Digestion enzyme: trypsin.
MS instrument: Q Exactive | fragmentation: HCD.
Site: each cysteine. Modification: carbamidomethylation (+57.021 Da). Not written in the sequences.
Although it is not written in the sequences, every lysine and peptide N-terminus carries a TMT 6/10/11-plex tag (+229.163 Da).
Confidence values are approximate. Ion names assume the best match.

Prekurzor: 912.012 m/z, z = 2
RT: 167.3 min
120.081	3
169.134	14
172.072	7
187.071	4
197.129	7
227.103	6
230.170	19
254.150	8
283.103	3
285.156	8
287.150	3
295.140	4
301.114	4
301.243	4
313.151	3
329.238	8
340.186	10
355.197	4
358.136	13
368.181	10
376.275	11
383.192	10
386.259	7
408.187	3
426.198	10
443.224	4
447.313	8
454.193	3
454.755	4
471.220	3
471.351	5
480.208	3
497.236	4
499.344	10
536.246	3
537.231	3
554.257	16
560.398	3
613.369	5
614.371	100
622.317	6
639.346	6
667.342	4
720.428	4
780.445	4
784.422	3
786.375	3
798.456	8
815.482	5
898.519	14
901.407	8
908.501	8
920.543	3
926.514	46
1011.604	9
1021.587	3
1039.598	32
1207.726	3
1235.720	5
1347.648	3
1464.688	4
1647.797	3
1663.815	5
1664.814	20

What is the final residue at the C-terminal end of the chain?
V, valine.

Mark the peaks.
169.134: internal PV-CO | 172.072: internal NG | 187.071: internal GE | 197.129: internal PV | 230.170: cleaved tag | 254.150: internal PVG | 283.103: internal GEN-H2O | 285.156: internal NGI | 295.140: internal PSQ-H2O | 301.114: internal GEN | 301.243: a1 | 313.151: internal PSQ | 329.238: b1 | 358.136: internal GENG | 383.192: internal GLDP | 386.259: b2 | 471.351: a3 | 497.236: internal PVGEN | 499.344: b3 | 554.257: internal PVGENG | 614.371: b4 | 780.445: b6-H2O | 784.422: y8 | 798.456: b6 | 898.519: a7 | 908.501: b7-H2O | 926.514: b7 | 1011.604: a8 | 1021.587: b8-H2O | 1039.598: b8 | 1207.726: a10 | 1235.720: b10

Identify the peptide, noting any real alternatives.
VGLDPSQLPVGENGIV (near certain)

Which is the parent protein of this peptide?
Methylthioribulose-1-phosphate dehydratase (APIP, Q96GX9), residues 227 to 242.

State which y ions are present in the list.
y8.

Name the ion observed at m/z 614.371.
The m/z 614.371 peak is b4, meaning the first 4 residues (VGLD), charge 1+.